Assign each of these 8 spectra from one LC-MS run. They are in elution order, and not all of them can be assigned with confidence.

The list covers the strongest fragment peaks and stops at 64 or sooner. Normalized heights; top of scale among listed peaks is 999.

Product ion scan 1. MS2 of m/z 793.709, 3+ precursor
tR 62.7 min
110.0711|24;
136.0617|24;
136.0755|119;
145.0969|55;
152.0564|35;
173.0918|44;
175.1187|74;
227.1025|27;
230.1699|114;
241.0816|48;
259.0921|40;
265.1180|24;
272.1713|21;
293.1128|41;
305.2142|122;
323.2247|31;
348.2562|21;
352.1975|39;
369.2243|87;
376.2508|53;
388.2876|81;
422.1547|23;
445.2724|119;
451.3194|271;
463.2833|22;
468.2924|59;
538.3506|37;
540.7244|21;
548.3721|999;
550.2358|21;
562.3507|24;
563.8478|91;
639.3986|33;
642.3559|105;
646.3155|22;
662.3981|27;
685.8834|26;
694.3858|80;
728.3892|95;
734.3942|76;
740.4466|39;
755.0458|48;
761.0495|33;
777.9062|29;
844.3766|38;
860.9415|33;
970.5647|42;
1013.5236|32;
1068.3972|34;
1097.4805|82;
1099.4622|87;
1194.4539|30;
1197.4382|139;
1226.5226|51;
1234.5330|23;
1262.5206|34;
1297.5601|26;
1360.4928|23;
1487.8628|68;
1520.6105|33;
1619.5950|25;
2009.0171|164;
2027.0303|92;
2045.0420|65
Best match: [TMTpro]-ASPS[Phospho]S[Phospho]DEDK[TMTpro]PEVPPR, probability 0.75; or [TMTpro]-AS[Phospho]PSS[Phospho]DEDK[TMTpro]PEVPPR, probability 0.20
Same sequence; the site is what is uncertain.
Precursor neutral mass: 2378.105 Da
Interpreted peaks, assuming the first: cleaved tag 305.21 | b2-H2O+ 445.27 | y7++ 563.85 | y3+ 369.22 | y6+ 694.39 | y10-H2O++ 734.39 | y1+ 175.12 | y4+ 468.29 | b1+ 376.25 | y3-NH3+ 352.20 | parent-H3PO4+++ 761.05 | y11-H3PO4++ 777.91 | y9++ 685.88 | b2+ 463.28 | a1+ 348.26 | y2+ 272.17

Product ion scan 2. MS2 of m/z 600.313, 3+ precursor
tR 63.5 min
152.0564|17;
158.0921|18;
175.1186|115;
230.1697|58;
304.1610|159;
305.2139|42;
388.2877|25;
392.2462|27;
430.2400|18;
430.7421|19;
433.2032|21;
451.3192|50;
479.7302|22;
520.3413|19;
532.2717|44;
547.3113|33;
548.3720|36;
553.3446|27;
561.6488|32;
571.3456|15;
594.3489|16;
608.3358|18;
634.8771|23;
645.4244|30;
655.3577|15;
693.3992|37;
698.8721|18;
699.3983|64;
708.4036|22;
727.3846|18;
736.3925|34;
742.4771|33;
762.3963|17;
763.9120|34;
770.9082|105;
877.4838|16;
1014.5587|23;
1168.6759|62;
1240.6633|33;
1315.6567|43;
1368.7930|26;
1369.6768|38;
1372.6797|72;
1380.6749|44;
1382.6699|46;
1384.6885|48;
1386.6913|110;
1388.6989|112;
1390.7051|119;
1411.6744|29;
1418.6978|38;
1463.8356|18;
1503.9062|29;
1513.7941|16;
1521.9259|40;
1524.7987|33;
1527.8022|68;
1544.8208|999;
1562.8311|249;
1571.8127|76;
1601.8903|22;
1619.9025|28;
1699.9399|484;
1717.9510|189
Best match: [TMTpro]-SFS[Phospho]K[TMTpro]EVEER, probability 0.90
Bond coverage: 6 of 8
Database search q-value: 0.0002
Precursor neutral mass: 1797.917 Da
Interpreted peaks: y2+ 304.16 | y1+ 175.12 | b7-H3PO4++ 699.40 | y4+ 532.27 | cleaved tag 305.21 | b8-H3PO4++ 763.91 | y6++ 547.31 | b1+ 392.25 | b6-H3PO4++ 634.88 | y3+ 433.20 | y1-NH3+ 158.09 | b3-H3PO4+ 608.34 | y8-H3PO4++ 655.36

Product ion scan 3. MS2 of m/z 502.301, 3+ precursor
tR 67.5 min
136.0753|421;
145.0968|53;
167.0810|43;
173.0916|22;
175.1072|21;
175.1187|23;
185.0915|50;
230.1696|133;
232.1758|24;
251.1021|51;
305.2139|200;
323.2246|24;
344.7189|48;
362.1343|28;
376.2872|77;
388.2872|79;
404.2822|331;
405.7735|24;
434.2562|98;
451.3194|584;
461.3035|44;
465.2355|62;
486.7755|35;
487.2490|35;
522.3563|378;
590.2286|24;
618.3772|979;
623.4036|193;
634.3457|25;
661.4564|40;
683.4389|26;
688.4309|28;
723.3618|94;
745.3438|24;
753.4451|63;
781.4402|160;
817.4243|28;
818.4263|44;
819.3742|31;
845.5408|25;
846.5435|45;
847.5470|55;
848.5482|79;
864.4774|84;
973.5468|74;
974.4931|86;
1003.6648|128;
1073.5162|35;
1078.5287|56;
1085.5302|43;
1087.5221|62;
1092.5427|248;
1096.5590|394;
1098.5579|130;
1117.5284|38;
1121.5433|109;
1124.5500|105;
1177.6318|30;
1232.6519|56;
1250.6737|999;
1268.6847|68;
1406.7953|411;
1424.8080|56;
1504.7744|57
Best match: [TMTpro]-VVDYTTAK[TMTpro], probability 0.99
Bond coverage: 6 of 7
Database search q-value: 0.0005
Precursor neutral mass: 1503.881 Da
Interpreted peaks: b3+ 618.38 | y1+ 451.32 | imm. Y 136.08 | y2+ 522.36 | b1+ 404.28 | cleaved tag 305.21 | y3+ 623.40 | b4+ 781.44 | b5-H2O+ 864.48 | a1+ 376.29 | a4+ 753.45

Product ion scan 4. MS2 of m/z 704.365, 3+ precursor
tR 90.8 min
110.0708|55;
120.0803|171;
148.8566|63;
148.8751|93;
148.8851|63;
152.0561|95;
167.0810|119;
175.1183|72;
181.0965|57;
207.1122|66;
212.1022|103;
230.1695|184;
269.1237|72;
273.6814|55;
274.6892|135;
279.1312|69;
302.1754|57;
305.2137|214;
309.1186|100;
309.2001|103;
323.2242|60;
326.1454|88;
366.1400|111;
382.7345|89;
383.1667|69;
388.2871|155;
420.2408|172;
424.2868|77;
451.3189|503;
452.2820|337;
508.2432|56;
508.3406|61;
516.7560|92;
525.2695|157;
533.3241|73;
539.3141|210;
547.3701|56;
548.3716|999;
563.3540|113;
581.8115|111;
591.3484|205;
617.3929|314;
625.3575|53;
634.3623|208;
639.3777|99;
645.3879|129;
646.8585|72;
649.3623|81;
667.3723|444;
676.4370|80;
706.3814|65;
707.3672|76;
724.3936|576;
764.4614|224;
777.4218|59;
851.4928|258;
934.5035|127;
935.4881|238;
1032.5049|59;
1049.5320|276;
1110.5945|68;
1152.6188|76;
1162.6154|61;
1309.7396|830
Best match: [TMTpro]-FSQGPNNISFS[Phospho]PK[TMTpro], probability 0.99
Bond coverage: 9 of 12
Precursor neutral mass: 2110.073 Da
Interpreted peaks: y2+ 548.37 | b4+ 724.39 | y1+ 451.32 | b3+ 667.37 | b1+ 452.28 | y3-H3PO4+ 617.39 | b7+ 1049.53 | y5-H3PO4+ 851.49 | b6+ 935.49 | y4-H3PO4+ 764.46 | cleaved tag 305.21 | b2+ 539.31 | imm. F 120.08 | y2++ 274.69 | y3-H3PO4++ 309.20 | internal PN 212.10 | a3+ 639.38 | y4-H3PO4++ 382.73 | internal PNN 326.15 | b3-H2O+ 649.36 | a1+ 424.29 | b4-NH3+ 707.37 | internal GPN 269.12 | internal GPNN 383.17 | b4-H2O+ 706.38 | b8+ 1162.62 | b7-NH3+ 1032.50

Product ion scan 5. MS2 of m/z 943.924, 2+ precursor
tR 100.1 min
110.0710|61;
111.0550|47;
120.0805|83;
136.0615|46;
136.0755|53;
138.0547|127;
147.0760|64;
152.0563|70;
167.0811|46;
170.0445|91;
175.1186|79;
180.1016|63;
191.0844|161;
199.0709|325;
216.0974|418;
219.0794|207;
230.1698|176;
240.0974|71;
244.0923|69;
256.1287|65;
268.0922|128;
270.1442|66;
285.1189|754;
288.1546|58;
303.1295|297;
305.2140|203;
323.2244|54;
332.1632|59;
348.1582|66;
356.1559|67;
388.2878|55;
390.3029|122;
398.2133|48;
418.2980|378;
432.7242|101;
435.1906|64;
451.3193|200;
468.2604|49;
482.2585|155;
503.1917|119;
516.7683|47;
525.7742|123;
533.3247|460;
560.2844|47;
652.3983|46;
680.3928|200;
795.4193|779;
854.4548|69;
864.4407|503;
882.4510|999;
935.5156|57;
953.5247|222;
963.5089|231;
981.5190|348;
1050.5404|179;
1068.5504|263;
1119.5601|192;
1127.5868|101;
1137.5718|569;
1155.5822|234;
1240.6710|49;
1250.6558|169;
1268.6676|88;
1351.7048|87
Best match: [TMTpro]-IDFDSVSSIM[Oxidation]ASS[Phospho]Q, probability 0.90; or [TMTpro]-IDFDSVSSIM[Oxidation]AS[Phospho]SQ, probability 0.05
Same sequence; the site is what is uncertain.
Bond coverage: 10 of 13
Precursor neutral mass: 1885.833 Da
Interpreted peaks, assuming the first: b5+ 882.45 | b4+ 795.42 | b8-H2O+ 1137.57 | b5-H2O+ 864.44 | b2+ 533.32 | y2-H3PO4+ 216.10 | b1+ 418.30 | b6+ 981.52 | y3-H3PO4+ 303.13 | b7+ 1068.55 | b8+ 1155.58 | b6-H2O+ 963.51 | a6+ 953.52 | internal M[Oxidation]A 219.08 | cleaved tag 305.21 | b3+ 680.39 | b7-H2O+ 1050.54 | b9-H2O+ 1250.66 | internal M[Oxidation]A-CO 191.08 | a1+ 390.30 | a8+ 1127.59 | b9+ 1268.67 | b10-CH4SO+ 1351.70 | imm. F 120.08 | a5+ 854.45 | internal SSI-H2O 270.14 | internal SIM[Oxidation] 348.16 | internal SSIM[Oxidation] 435.19 | y1+ 147.08 | internal IM[Oxidation]A 332.16 | internal SSI 288.15 | a9+ 1240.67 | a3+ 652.40

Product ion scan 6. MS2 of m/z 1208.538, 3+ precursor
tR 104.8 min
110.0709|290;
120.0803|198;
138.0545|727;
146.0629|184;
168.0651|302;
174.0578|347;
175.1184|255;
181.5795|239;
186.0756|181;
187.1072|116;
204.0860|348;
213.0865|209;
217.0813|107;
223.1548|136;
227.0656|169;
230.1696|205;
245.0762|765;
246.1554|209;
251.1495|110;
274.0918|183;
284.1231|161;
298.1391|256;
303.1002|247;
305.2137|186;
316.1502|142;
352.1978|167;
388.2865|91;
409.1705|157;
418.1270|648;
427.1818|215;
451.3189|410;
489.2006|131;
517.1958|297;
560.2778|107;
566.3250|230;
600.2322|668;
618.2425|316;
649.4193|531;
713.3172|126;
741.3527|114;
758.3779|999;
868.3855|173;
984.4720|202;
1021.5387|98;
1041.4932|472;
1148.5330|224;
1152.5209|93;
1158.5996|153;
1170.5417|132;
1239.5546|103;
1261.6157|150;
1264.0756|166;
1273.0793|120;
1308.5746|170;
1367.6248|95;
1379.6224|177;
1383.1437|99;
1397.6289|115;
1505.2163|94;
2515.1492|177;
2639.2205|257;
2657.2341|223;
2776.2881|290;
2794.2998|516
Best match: [Acetyl]-MEDVTLHIVERPYSGFPDASS[Phospho]EGPEPTQGEAR, probability 0.80; or [Acetyl]-MEDVTLHIVERPYSGFPDAS[Phospho]SEGPEPTQGEAR, probability 0.15
Same sequence; the site is what is uncertain.
Precursor neutral mass: 3622.592 Da
Interpreted peaks, assuming the first: y7+ 758.38 | internal ED 245.08 | b5-H2O+ 600.23 | b3+ 418.13 | y10+ 1041.49 | b1+ 174.06 | b5+ 618.24 | b4+ 517.20 | imm. H 110.07 | b24-H3PO4+ 2639.22 | internal DVT-H2O 298.14 | y1+ 175.12 | b2+ 303.10 | internal PD 213.09 | y2+ 246.16 | y9+ 984.47 | imm. F 120.08 | a1+ 146.06 | b7+ 868.39 | internal ED-H2O 227.07 | internal TLH 352.20 | internal PDA 284.12 | internal DVT 316.15 | internal LH-CO 223.15 | y11+ 1170.54 | a4+ 489.20 | b6-H2O+ 713.32 | y24-H3PO4++ 1273.08 | y14-H3PO4+ 1397.63 | y7-NH3+ 741.35 | internal LH 251.15 | internal ED-CO 217.08 | y5+ 560.28 | y12-H3PO4+ 1239.55 | y28-H3PO4++ 1505.22 | y11-H2O+ 1152.52

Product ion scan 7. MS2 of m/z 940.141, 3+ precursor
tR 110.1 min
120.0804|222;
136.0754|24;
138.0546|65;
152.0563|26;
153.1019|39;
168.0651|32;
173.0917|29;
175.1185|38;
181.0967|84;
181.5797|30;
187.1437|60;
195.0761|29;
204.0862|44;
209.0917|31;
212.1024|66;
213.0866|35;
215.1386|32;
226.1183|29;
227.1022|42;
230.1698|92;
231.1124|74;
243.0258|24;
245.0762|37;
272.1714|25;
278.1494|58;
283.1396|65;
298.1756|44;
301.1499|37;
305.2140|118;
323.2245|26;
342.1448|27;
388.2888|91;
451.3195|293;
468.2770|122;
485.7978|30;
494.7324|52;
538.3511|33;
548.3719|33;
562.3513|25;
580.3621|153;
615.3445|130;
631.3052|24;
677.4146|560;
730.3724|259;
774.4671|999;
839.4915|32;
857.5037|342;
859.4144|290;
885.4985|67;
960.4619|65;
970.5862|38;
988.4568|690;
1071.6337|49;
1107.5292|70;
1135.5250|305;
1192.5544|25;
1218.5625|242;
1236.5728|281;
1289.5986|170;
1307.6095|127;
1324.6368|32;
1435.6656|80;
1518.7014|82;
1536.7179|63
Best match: [TMTpro]-YFDEEFTAQTITIT[Phospho]PPEK[TMTpro], probability 0.99
Bond coverage: 14 of 17
Precursor neutral mass: 2817.401 Da
Interpreted peaks: y4+ 774.47 | b5+ 988.46 | y3+ 677.41 | y5-H3PO4+ 857.50 | b6+ 1135.53 | y1+ 451.32 | b4+ 859.41 | b7+ 1236.57 | b3+ 730.37 | b7-H2O+ 1218.56 | imm. F 120.08 | b8-H2O+ 1289.60 | y2+ 580.36 | b2+ 615.34 | b8+ 1307.61 | b1+ 468.28 | cleaved tag 305.21 | b10-H2O+ 1518.70 | b9+ 1435.67 | a6+ 1107.53 | a5+ 960.46 | internal TAQ-H2O 283.14 | b10+ 1536.72 | internal TI-CO 187.14 | y7-H3PO4+ 1071.63 | internal PE 227.10 | y6-H3PO4+ 970.59 | internal TAQ 301.15 | internal DE 245.08 | internal TI 215.14 | internal PE-H2O 209.09 | y6-H3PO4++ 485.80 | internal TA 173.09 | y2-H2O+ 562.35 | imm. Y 136.08

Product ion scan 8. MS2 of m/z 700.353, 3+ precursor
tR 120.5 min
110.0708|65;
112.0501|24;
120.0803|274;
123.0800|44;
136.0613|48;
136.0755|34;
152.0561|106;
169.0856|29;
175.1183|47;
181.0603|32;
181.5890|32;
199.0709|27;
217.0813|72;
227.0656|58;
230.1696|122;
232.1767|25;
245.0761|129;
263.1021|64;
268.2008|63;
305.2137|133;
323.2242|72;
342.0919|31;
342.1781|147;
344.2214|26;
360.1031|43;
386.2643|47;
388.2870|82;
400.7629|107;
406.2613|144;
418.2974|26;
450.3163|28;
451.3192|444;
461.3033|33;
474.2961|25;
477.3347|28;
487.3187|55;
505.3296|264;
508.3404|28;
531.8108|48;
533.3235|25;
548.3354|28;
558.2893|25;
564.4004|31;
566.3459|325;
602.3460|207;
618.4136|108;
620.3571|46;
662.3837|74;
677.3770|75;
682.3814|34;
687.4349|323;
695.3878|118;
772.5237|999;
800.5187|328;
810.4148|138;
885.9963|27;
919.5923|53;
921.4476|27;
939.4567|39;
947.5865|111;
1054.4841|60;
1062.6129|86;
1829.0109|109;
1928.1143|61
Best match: [TMTpro]-TVLS[Phospho]LFDEDEDK[TMTpro], probability 0.99
Bond coverage: 9 of 11
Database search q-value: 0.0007
Precursor neutral mass: 2098.037 Da
Interpreted peaks: y1+ 451.32 | b5-H3PO4+ 800.52 | y2+ 566.35 | b4-H3PO4+ 687.43 | imm. F 120.08 | b2+ 505.33 | b1+ 406.26 | y4+ 810.41 | cleaved tag 305.21 | internal DE 245.08 | y3+ 695.39 | b6-H3PO4+ 947.59 | b3+ 618.41 | b7-H3PO4+ 1062.61 | y3-H2O+ 677.38 | internal DE-CO 217.08 | internal FD 263.10 | y6+ 1054.48 | internal DE-H2O 227.07 | b2-H2O+ 487.32 | internal DED 360.10 | y5+ 939.46 | internal DED-H2O 342.09 | a2+ 477.33 | y2-H2O+ 548.34 | y5-H2O+ 921.45

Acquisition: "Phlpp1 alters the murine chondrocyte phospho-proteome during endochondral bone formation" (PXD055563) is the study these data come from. The sample originates from Mus musculus. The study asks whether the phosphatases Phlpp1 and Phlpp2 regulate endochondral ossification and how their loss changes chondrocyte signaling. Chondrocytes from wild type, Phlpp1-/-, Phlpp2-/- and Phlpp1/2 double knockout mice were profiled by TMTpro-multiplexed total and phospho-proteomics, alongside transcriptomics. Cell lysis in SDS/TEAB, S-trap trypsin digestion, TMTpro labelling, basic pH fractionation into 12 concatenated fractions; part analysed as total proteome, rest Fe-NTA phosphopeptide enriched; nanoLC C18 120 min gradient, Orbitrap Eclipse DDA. Sample conditions: material: chondrocytes; extract: phosphopeptide enriched (Fe-NTA); fraction: 08. For digestion, trypsin was used.